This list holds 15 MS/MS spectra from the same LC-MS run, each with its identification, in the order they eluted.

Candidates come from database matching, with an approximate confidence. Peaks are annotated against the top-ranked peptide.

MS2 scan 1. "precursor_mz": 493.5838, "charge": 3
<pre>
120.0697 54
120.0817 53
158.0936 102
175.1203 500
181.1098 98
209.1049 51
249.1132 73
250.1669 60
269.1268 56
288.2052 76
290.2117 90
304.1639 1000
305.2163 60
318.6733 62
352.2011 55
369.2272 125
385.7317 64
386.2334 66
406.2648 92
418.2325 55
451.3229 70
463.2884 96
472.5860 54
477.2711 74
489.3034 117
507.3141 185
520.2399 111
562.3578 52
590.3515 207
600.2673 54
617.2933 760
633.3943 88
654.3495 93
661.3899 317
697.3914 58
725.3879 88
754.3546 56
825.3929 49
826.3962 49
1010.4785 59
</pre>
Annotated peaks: 158.09: y1-NH3, 175.12: y1, 181.11: internal AH-CO, 209.10: internal AH, 304.16: y2, 305.22: intact tag, 406.26: b1, 489.30: b2-H2O, 507.31: b2, 520.24: y4, 590.35: b3-CH4SO, 600.27: y5-NH3, 617.29: y5, 654.35: b3, 661.39: b4-CH4SO, 697.39: a4, 725.39: b4, 754.35: y6, 825.39: y7, 826.40: y7 isotope
Sequence: (tmtpro)-TTM(ox)AHPTDER
ID confidence: 0.99
Modifications: a TMTpro tag on the N-terminus and oxidation on M3
Chemical formula: C54[13C]7H100N16[15N]2O22S
Cleavages seen: 8 of 9
Order taken from the database: T7-D8

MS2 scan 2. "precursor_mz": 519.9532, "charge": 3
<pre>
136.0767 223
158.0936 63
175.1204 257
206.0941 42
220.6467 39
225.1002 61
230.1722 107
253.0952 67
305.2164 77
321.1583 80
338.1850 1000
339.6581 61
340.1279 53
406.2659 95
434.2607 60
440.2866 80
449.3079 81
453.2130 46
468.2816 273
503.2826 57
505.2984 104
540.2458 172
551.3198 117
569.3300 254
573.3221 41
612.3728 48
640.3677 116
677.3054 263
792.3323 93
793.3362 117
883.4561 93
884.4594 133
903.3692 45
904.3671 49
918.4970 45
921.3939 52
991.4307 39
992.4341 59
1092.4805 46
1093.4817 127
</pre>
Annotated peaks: 158.09: y1-NH3, 175.12: y1, 305.22: intact tag, 406.27: a1, 434.26: b1, 505.30: b2
Sequence: (tmtpro)-EAHGSSLASPAAR
ID confidence: 0.90
Modifications: a TMTpro tag on the N-terminus
Chemical formula: C59[13C]7H109N19[15N]2O22
Cleavages seen: 3 of 12
Order taken from the database: H3-A12

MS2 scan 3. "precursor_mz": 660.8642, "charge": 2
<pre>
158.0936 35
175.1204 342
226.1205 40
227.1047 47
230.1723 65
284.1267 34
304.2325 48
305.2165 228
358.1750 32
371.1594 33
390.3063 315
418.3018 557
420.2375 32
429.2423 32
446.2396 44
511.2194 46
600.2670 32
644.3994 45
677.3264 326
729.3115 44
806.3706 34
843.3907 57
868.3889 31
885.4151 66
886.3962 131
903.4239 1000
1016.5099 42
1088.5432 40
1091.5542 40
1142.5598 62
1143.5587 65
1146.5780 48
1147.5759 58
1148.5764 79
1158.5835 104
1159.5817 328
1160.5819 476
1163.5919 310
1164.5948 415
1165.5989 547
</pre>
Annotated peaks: 158.09: y1-NH3, 175.12: y1, 227.10: internal PE, 284.13: internal PEG, 305.22: intact tag, 358.18: y3-NH3, 371.16: internal PEGS, 390.31: a1, 418.30: b1, 446.24: y4, 644.40: b3, 677.33: y7, 806.37: y8, 885.42: y9-H2O, 886.40: y9-NH3, 903.42: y9
Sequence: (tmtpro)-IPEGSSAAER
ID confidence: 0.99
Modifications: a TMTpro tag on the N-terminus
Chemical formula: C49[13C]7H94N14[15N]2O20
Cleavages seen: 5 of 9
Order taken from the database: G4-S6, A7-E9

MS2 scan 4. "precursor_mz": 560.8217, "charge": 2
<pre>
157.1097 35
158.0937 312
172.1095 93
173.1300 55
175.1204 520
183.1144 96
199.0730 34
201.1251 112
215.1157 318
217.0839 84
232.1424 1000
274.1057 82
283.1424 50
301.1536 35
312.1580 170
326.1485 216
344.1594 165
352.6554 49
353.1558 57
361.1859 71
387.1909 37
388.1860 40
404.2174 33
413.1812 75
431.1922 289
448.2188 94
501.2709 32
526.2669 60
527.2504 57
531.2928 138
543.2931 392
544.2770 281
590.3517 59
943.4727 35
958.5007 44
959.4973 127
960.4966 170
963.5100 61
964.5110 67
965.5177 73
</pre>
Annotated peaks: 157.11: y1-H2O, 158.09: y1-NH3, 175.12: y1, 531.29: y4, 590.35: b3
Sequence: (tmtpro)-VGELNER
ID confidence: 0.90
Modifications: a TMTpro tag on the N-terminus
Chemical formula: C41[13C]7H82N12[15N]2O16
Cleavages seen: 2 of 6
Order taken from the database: V1-E3, L4-E6

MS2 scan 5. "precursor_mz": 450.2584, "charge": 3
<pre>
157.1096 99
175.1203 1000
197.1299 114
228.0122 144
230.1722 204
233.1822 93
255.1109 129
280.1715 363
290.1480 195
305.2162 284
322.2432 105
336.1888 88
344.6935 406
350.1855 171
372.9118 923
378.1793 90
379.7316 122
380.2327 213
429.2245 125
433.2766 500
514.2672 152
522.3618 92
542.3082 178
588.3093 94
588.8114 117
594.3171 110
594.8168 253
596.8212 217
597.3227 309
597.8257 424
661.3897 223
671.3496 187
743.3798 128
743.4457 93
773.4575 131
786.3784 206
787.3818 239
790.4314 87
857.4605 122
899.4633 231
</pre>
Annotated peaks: 157.11: y1-H2O, 175.12: y1, 280.17: y4 2+, 290.15: y2, 305.22: intact tag, 344.69: y5 2+, 429.22: y3-NH3, 433.28: b1, 514.27: internal DELR, 542.31: y4-NH3, 661.39: b3, 671.35: y5-NH3, 786.38: y6-NH3, 790.43: b4, 899.46: y7-NH3
Sequence: (tmtpro)-QLDELRDR
ID confidence: 0.99
Modifications: a TMTpro tag on the N-terminus
Chemical formula: C50[13C]7H98N16[15N]2O19
Cleavages seen: 5 of 7
Order taken from the database: L2-D3, L5-R6

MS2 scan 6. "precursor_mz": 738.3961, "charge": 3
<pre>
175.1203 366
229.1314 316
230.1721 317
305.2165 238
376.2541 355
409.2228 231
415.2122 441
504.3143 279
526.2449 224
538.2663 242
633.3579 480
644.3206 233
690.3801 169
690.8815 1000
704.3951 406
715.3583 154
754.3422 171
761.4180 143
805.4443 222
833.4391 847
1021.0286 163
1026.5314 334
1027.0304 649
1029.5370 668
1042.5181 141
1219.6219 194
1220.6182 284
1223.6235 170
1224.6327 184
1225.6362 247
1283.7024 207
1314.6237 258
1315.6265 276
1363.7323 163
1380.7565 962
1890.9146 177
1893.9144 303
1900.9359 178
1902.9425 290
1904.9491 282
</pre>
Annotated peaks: 175.12: y1, 305.22: intact tag, 376.25: b1, 409.22: y3, 504.31: b2, 538.27: y4, 633.36: b3, 690.88: y9 2+, 704.40: b4, 754.34: y6, 805.44: a5, 833.44: b5, 1283.70: y8, 1363.73: y9-NH3, 1380.76: y9
Sequence: (tmtpro)-AQEAEPPK(tmtpro)SEESFR
ID confidence: 0.90
Modifications: a TMTpro tag on the N-terminus and a TMTpro tag on K8
Chemical formula: C84[13C]14H155N21[15N]4O32
Cleavages seen: 10 of 13
Order taken from the database: P7-K8, S9-E10, S12-F13

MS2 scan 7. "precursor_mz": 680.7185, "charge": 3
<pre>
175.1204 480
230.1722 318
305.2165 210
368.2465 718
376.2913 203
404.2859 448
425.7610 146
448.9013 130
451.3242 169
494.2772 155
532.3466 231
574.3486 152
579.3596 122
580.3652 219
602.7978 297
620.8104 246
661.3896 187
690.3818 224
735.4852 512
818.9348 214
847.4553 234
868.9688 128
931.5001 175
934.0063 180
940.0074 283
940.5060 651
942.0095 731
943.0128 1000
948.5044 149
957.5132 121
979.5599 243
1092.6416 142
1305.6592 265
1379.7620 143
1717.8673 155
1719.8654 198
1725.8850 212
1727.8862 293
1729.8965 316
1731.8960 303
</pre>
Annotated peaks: 175.12: y1, 305.22: intact tag, 368.25: y4 2+, 376.29: a1, 404.29: b1, 425.76: y5 2+, 532.35: b2, 661.39: b3, 690.38: y10 2+, 735.49: y4, 818.93: y12 2+, 847.46: b5, 948.50: b6, 979.56: y6, 1092.64: y7, 1305.66: b9, 1379.76: y10
Sequence: (tmtpro)-VQEGETIEDGAK(tmtpro)R
ID confidence: 0.99
Modifications: a TMTpro tag on the N-terminus and a TMTpro tag on K12
Chemical formula: C74[13C]14H148N20[15N]4O30
Cleavages seen: 9 of 12
Order taken from the database: G4-E5, G10-K12

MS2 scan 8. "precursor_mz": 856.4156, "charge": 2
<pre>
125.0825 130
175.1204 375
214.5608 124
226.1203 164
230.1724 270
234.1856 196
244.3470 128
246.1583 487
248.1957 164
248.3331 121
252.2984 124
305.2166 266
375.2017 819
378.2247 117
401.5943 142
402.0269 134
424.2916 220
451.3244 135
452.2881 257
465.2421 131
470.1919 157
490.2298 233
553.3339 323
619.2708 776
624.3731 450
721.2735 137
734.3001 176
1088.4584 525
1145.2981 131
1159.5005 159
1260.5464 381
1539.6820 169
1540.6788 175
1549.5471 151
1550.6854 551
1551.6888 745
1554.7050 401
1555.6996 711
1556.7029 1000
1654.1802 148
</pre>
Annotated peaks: 175.12: y1, 226.12: internal PQ, 246.16: y2, 305.22: intact tag, 375.20: y3, 424.29: a1, 452.29: b1, 470.19: internal PQED, 490.23: y4, 553.33: b2, 619.27: y5, 624.37: b3, 734.30: y6, 1088.46: y9, 1159.50: y10, 1260.55: y11
Sequence: (tmtpro)-FTAPQEDEDEAR
ID confidence: 0.99
Modifications: a TMTpro tag on the N-terminus
Chemical formula: C66[13C]7H111N17[15N]2O28
Cleavages seen: 9 of 11
Order taken from the database: P4-E6

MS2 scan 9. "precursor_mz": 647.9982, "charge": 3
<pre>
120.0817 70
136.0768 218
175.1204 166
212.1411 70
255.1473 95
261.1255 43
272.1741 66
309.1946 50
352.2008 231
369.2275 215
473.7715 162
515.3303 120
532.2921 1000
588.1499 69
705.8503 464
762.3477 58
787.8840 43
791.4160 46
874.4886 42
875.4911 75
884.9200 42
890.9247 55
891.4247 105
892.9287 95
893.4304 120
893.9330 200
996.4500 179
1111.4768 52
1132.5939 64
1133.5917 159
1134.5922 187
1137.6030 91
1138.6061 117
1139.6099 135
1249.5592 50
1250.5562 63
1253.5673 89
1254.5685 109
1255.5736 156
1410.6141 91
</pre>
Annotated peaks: 120.08: immonium F, 136.08: immonium Y, 175.12: y1, 255.15: y2-NH3, 261.13: internal YP, 272.17: y2, 352.20: y3-NH3, 369.23: y3, 473.77: b6 2+, 515.33: b2-NH3, 532.29: y4, 705.85: b10 2+, 762.35: y6, 996.45: y8, 1111.48: y9
Sequence: (tmtpro)-ARPTTDSFDDYPPR
ID confidence: 0.99
Modifications: a TMTpro tag on the N-terminus
Chemical formula: C79[13C]7H129N21[15N]2O28
Cleavages seen: 7 of 13
Order taken from the database: A1-T5, S7-F8

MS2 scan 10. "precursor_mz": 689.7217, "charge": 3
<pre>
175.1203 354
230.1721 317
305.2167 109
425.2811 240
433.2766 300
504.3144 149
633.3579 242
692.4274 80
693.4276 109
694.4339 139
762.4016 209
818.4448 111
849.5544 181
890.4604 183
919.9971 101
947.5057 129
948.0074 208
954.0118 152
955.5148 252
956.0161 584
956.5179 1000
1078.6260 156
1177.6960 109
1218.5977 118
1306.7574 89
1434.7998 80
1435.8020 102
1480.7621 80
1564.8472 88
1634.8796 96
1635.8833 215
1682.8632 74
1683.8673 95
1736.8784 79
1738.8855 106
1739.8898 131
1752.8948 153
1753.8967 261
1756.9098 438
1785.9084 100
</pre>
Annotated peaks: 175.12: y1, 305.22: intact tag, 425.28: y4 2+, 433.28: b1, 504.31: b2, 633.36: b3, 762.40: b4, 849.55: y4, 890.46: b5, 1078.63: y6, 1177.70: y7, 1218.60: b8, 1434.80: y9, 1435.80: y9 isotope, 1634.88: y11
Sequence: (tmtpro)-QAEEQVNDLK(tmtpro)ER
ID confidence: 0.99
Modifications: a TMTpro tag on the N-terminus and a TMTpro tag on K10
Chemical formula: C75[13C]14H149N21[15N]4O30
Cleavages seen: 8 of 11
Order taken from the database: N7-D8, L9-E11

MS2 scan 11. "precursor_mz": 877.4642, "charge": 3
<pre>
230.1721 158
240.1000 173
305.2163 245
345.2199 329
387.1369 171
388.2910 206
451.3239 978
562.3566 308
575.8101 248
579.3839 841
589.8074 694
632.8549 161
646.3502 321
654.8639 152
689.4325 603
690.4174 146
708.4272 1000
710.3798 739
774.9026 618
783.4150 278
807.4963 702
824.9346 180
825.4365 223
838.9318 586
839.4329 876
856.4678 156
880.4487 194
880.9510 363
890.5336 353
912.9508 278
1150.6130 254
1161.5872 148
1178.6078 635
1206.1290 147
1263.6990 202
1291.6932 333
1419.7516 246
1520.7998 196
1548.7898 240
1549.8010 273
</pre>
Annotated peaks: 305.22: intact tag, 345.22: b3 2+, 451.32: y1, 562.36: y2-NH3, 579.38: y2, 589.81: b8 2+, 646.35: b9 2+, 689.43: b3, 690.42: y3-H2O, 708.43: y3, 710.38: b10 2+, 774.90: b11 2+, 807.50: y4, 838.93: b12 2+, 839.43: b12 2+ isotope, 890.53: y5-CH4SO, 1150.61: a8, 1161.59: b8-NH3, 1178.61: b8, 1263.70: a9, 1291.69: b9, 1419.75: b10, 1520.80: a11, 1548.79: b11, 1549.80: b11 isotope
Sequence: (tmtpro)-RLDGESSELQEQM(ox)VEQK(tmtpro)
ID confidence: 0.99
Modifications: a TMTpro tag on the N-terminus, oxidation on M13 and a TMTpro tag on K17
Chemical formula: C97[13C]14H186N26[15N]4O40S
Cleavages seen: 10 of 16
Order taken from the database: R1-D3, G4-E8

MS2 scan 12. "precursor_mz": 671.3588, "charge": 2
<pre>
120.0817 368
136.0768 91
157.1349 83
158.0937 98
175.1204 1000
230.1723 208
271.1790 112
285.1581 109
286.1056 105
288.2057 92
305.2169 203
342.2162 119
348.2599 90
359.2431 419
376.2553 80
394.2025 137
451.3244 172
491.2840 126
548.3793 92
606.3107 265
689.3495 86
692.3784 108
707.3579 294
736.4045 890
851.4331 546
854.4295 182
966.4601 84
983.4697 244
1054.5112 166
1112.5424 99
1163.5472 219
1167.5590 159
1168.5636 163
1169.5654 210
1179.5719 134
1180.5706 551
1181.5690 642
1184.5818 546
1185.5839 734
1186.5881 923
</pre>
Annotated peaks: 120.08: immonium F, 158.09: y1-NH3, 175.12: y1, 271.18: y2-NH3, 288.21: y2, 305.22: intact tag, 342.22: y3-NH3, 348.26: a1, 359.24: y3, 376.26: b1, 491.28: b2, 606.31: b3, 689.35: b4-H2O, 707.36: b4, 736.40: y6, 851.43: y7, 854.43: b5, 966.46: y8, 983.47: b6, 1054.51: b7
Sequence: (tmtpro)-ADDTFEALR
ID confidence: 0.99
Modifications: a TMTpro tag on the N-terminus
Chemical formula: C52[13C]7H93N13[15N]2O20
Cleavages seen: 8 of 8
Order taken from the database: none

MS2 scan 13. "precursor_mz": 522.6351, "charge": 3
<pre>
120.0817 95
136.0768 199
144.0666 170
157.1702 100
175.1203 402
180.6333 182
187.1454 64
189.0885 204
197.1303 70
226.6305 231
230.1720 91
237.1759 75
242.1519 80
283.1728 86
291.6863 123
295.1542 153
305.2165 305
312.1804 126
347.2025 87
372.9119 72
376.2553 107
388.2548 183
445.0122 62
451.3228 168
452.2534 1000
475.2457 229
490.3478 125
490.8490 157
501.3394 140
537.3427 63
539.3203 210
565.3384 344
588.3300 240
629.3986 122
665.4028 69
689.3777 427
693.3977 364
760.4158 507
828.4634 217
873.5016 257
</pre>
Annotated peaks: 136.08: immonium Y, 175.12: y1, 242.15: internal LQ, 295.15: y2-NH3, 305.22: intact tag, 312.18: y2, 452.25: b1, 475.25: y3, 501.34: b2-CH4SO, 537.34: a2, 565.34: b2, 588.33: y4, 629.40: b3-CH4SO, 665.40: a3, 689.38: y5, 693.40: b3, 760.42: y6, 873.50: y7
Sequence: (tmtpro)-M(ox)LQLATLYHR
ID confidence: 0.99
Modifications: a TMTpro tag on the N-terminus and oxidation on M1
Chemical formula: C64[13C]7H117N17[15N]2O18S
Cleavages seen: 9 of 9
Order taken from the database: none

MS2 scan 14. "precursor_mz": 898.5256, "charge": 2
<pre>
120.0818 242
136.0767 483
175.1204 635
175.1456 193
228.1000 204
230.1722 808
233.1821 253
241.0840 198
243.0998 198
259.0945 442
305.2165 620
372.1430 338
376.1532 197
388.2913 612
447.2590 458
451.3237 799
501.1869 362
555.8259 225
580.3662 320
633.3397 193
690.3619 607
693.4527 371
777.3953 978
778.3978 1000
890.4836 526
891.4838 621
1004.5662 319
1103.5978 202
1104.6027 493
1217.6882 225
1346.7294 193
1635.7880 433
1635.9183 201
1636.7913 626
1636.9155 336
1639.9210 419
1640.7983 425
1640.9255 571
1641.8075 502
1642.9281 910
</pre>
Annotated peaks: 243.10: b2, 305.22: intact tag, 372.14: b3, 451.32: y1, 501.19: b4, 580.37: y2, 693.45: y3, 1103.60: b7
Sequence: (ac)-AEEEVAK(tmtpro)LEK(tmtpro)
ID confidence: 0.90
Modifications: acetylation on the N-terminus, a TMTpro tag on K7 and a TMTpro tag on K10
Chemical formula: C67[13C]14H136N14[15N]4O26
Cleavages seen: 6 of 9
Order taken from the database: A1-E2, V5-K7

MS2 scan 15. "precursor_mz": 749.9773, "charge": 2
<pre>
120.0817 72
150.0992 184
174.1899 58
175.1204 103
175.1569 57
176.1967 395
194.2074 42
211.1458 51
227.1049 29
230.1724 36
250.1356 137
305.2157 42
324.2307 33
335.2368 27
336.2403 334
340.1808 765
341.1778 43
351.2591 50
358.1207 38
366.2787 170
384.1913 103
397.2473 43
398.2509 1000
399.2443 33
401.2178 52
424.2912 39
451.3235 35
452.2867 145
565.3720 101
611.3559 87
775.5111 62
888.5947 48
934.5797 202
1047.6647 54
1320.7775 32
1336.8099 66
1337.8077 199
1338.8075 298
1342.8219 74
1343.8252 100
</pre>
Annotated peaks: 120.08: immonium F, 175.12: y1, 305.22: intact tag, 384.19: y3-NH3, 401.22: y3, 424.29: a1, 452.29: b1, 565.37: b2, 611.36: y5, 775.51: b4, 888.59: b5, 934.58: y8, 1047.66: y9
Sequence: (tmtpro)-FIPLIPIPER
ID confidence: 0.99
Modifications: a TMTpro tag on the N-terminus
Chemical formula: C67[13C]7H120N14[15N]2O16
Cleavages seen: 6 of 9
Order taken from the database: P3-L4, P6-I7, P8-E9

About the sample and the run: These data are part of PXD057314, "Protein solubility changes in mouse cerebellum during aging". Species: Mus musculus. The study examines how protein solubility in mouse cerebellum changes with age, profiling soluble and insoluble (insolubilome) tissue fractions. Samples were pooled in one 18-plex TMT set, and each run is one basic pH reverse phase fraction of that pooled mix. Tissue fractions separated on short gels, in-gel trypsin digestion, TMT 18-plex labelling, pooling, basic pH RP offline fractionation, then nano C18 RP LC-MS/MS (90 min) on Orbitrap Exploris 480 in data-dependent HCD mode. Sample conditions: run type: fraction series; material: cerebellum; fraction: 42. Peptides were generated by digestion with trypsin. These are HCD spectra acquired on Orbitrap Exploris 480.